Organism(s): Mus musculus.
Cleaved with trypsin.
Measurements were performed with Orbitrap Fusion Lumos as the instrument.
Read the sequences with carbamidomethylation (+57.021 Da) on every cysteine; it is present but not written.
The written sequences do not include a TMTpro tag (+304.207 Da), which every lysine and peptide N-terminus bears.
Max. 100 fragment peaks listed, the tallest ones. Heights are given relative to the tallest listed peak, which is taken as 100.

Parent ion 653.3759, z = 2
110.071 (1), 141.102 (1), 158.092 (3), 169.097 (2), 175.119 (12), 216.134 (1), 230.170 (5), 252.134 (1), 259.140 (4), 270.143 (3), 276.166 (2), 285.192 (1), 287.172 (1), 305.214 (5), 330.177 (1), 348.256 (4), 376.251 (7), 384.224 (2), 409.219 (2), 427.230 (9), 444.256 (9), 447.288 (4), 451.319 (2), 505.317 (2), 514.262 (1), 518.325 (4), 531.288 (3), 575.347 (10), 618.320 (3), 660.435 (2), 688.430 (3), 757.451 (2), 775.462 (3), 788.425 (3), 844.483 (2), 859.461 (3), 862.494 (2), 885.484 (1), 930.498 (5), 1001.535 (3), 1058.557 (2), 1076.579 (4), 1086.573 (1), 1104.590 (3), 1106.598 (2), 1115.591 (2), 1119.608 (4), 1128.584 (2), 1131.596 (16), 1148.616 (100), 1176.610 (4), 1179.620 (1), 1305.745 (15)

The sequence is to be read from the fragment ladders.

Precursor: m/z 653.3759; charge: 2+; neutral mass: 1304.737 Da.

The y series is read from the C-terminus and starts from water plus a proton (19.018):
y1 175.119: +156.101 = R
y2 276.166: +101.047 = T
y4 444.256: +168.090 = a mass that would fit A + P
y5 531.288: +87.032 = S
y6 618.320: +87.032 = S
y8 788.425: +170.105 = a mass that would fit A + V, or G + L/I
y9 859.461: +71.036 = A
y10 930.498: +71.037 = A
Beyond the last y ion, up to the whole peptide (MH+): 375.25 = A with the terminal +304.21

Here is the b series, read from the N-terminus and starting from a proton (1.007):
b1 376.251: +375.244 = A with the terminal +304.21
b2 447.288: +71.037 = A
b3 518.325: +71.037 = A
b4 575.347: +57.022 = G
b5 688.430: +113.083 = L/I
b6 775.462: +87.032 = S
b7 862.494: +87.032 = S

Partial sequence: AAAGLSS[168.090 Da]TR. I and L are not distinguished.

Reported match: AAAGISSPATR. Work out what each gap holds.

Gap 168.090 -> PA (168.090)
Whole peptide: calculated 1304.737 Da, measured 1304.737.

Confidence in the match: 99%
Labelled peaks:
y1-NH3: 158.092
y1: 175.119
int PAT-H2O: 252.134
y2-NH3: 259.140
int PAT: 270.143
y2: 276.166
tag ion: 305.214
y3-NH3: 330.177
a1: 348.256
b1: 376.251
y4-NH3: 427.230
y4: 444.256
b2: 447.288
y5-NH3: 514.262
b3: 518.325
y5: 531.288
b4: 575.347
y6: 618.320
a5: 660.435
b5: 688.430
b6-H2O: 757.451
b6: 775.462
y8: 788.425
b7-H2O: 844.483
y9: 859.461
b7: 862.494
y10: 930.498
prec: 1305.745